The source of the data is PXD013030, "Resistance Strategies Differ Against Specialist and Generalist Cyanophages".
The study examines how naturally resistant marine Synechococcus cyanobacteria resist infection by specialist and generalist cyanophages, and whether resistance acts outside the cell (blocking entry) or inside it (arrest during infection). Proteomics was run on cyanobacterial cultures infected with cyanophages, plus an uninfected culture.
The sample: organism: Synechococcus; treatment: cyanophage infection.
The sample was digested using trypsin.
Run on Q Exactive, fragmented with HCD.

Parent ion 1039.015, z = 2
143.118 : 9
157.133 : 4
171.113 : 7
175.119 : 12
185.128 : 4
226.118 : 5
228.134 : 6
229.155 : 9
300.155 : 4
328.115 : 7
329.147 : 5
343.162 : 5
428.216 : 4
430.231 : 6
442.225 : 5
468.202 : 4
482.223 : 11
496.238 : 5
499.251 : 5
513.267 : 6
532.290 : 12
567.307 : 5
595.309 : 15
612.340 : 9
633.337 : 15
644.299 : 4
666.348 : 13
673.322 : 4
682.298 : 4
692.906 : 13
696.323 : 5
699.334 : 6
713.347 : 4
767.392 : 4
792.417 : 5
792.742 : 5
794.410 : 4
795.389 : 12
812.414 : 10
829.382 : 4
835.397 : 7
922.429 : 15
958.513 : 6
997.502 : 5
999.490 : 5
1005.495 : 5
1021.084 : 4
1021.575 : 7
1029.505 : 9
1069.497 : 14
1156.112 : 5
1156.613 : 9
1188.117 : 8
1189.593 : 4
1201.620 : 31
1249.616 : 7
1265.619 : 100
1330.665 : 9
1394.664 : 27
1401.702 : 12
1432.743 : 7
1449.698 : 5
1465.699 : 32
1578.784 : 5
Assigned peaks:
| m/z | ion |
|---|---|
| 143.118 | a2 |
| 157.133 | internal LA-CO |
| 171.113 | b2 |
| 175.119 | y1 |
| 185.128 | internal LA |
| 228.134 | internal NL |
| 329.147 | internal VN[Deamidated]N |
| 343.162 | internal N[Deamidated]NL |
| 428.216 | internal NLAE |
| 482.223 | b5-NH3 |
| 499.251 | b5 |
| 532.290 | y4 |
| 595.309 | b6-NH3 |
| 612.340 | b6 |
| 633.337 | y5 |
| 666.348 | b7-NH3 |
| 794.410 | b8-H2O |
| 795.389 | b8-NH3 |
| 812.414 | b8 |
| 835.397 | y7 |
| 922.429 | y8 |
| 1005.495 | y9-CH4SO |
| 1069.497 | y9 |
| 1201.620 | y11-CH4SO |
| 1265.619 | y11 |
| 1330.665 | y12-CH4SO |
| 1394.664 | y12 |
| 1401.702 | y13-CH4SO |
| 1465.699 | y13 |
| 1578.784 | y14 |
Proposed sequence: GIVN[Deamidated]NLAEPVFSSDTPM[Oxidation]IR
P(correct): 0.70
Other possibilities: GIVNN[Deamidated]LAEPVFSSDTPM[Oxidation]IR [0.20]
Too few site-determining ions to place the modification firmly.